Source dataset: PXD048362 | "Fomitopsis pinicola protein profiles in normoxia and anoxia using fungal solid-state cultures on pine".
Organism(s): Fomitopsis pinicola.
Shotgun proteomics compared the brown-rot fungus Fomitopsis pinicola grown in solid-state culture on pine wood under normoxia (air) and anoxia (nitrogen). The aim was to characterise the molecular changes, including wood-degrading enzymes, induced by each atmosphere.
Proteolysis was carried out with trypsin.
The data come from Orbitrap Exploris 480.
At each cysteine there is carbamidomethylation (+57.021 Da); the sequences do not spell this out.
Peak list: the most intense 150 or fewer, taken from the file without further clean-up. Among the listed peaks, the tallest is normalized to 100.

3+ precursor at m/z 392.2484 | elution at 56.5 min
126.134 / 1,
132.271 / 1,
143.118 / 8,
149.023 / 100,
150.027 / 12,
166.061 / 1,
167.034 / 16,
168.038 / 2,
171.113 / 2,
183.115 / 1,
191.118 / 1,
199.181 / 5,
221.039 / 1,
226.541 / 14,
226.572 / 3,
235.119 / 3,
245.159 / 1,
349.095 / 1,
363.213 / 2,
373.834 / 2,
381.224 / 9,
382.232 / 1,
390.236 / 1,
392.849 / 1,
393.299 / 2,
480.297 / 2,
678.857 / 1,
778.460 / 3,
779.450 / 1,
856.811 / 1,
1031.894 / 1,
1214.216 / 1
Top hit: LLGLGGALVPHK (prob. 90%)
Molecular formula: C55H95N15O13; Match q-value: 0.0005; Neutral mass: 1173.723 Da; Order not fixed by the main ion series: L1-L4, G5-L8, P10-K12
Fragment annotation: 381.224 y(3); 199.181 a(2); 778.460 y(8); 363.213 y(3)-H2O; 480.297 y(4); 191.118 y(3)++